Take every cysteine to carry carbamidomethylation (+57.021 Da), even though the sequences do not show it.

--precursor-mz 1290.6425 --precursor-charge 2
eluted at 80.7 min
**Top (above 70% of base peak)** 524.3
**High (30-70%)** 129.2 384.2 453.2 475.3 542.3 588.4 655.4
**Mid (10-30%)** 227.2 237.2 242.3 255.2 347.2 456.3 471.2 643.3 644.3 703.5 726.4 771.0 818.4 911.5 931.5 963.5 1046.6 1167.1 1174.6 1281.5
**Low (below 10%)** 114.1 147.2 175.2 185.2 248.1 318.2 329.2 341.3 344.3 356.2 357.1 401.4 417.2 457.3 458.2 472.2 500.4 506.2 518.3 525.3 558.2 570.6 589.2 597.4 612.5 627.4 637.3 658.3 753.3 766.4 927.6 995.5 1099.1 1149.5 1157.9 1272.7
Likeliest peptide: [Acetyl]-VLESAIANAEHNDGADIDDLKVTK
Match probability: 90%
Elemental formula: C109H178N30O42
Calculated mass: 2579.2715 Da
Mass error: -0.4 ppm
Matched intensity: 77%
Bond coverage: 18 of 23
Observed mass: 2579.270 Da
Order not shown by the fragments: V1-L2, N8-A9, H11-D13, G14-A15
Ions assigned:
* 114.1 = a1
* 129.2 = y1-H2O
* 147.2 = y1
* 227.2 = a2
* 237.2 = b2-H2O
* 248.1 = y2
* 255.2 = b2
* 329.2 = y3-H2O
* 347.2 = y3
* 356.2 = a3
* 384.2 = b3
* 453.2 = b4-H2O
* 471.2 = b4
* 472.2 = b4 13C
* 475.3 = y4
* 524.3 = b5-H2O
* 525.3 = b5-H2O 13C
* 542.3 = b5
* 588.4 = y5
* 589.2 = y5 13C
* 627.4 = a6
* 637.3 = b6-H2O
* 655.4 = b6
* 703.5 = y6
* 726.4 = b7
* 771.0 = y14^2
* 818.4 = y7
* 911.5 = b9
* 931.5 = y8
* 963.5 = y18^2
* 1046.6 = y9
* 1099.1 = y21^2
* 1149.5 = a11
* 1167.1 = b22^2
* 1174.6 = y11
* 1272.7 = y12-NH3
* 1281.5 = p-H2O^2

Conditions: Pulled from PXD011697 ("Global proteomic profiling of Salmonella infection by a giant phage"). The sample comes from Salmonella phage SPN3US. Conditions of this sample: material: cells; medium: M9CA medium with glucose. The protein sample was treated with trypsin for digestion. Which instrument? Orbitrap Fusion Lumos. Fragment m/z values are accurate only to about 0.5.